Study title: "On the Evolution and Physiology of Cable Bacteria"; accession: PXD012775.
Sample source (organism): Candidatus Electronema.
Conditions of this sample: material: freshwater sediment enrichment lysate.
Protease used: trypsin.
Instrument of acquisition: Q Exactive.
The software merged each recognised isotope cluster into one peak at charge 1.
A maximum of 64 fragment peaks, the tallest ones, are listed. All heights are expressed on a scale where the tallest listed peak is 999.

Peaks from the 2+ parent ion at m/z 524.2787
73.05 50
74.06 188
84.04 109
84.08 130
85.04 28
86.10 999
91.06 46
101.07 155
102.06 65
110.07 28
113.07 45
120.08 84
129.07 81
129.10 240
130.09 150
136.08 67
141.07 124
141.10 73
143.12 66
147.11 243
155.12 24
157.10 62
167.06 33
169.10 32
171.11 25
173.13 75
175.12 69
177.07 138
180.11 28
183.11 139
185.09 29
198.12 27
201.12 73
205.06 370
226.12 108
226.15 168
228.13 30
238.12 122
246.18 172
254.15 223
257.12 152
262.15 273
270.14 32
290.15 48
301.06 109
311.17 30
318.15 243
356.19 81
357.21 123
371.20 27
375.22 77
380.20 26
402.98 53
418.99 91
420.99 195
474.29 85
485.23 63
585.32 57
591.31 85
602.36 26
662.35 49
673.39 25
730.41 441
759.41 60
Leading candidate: M(ox)GIGAQVEVK, almost certain
Modifications: oxidation on M1
Theoretical neutral mass: 1046.5430 Da
Precursor error: -0.2 ppm
Explained intensity: 64%
Backbone bonds with an ion: 8 of 9
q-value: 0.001
Marked peaks:
86.10 imm(L/I)
730.41 y7
205.06 b2
147.11 y1
318.15 b3
129.10 y1-H2O
254.15 b3-CH4SO
246.18 y2
101.07 imm(Q)
257.12 GAQ internal
130.09 y1-NH3
177.07 a2
84.08 imm(K-NH3)
141.07 b2-CH4SO
357.21 y3-H2O
84.04 imm(E-H2O)
474.29 y4
129.07 GA internal
356.19 GAQV internal
375.22 y3
143.12 GI-CO internal
102.06 imm(E)
585.32 y5-NH3
290.15 a3
311.17 b4-CH4SO
228.13 QV internal
602.36 y5
673.39 y6
171.11 GI internal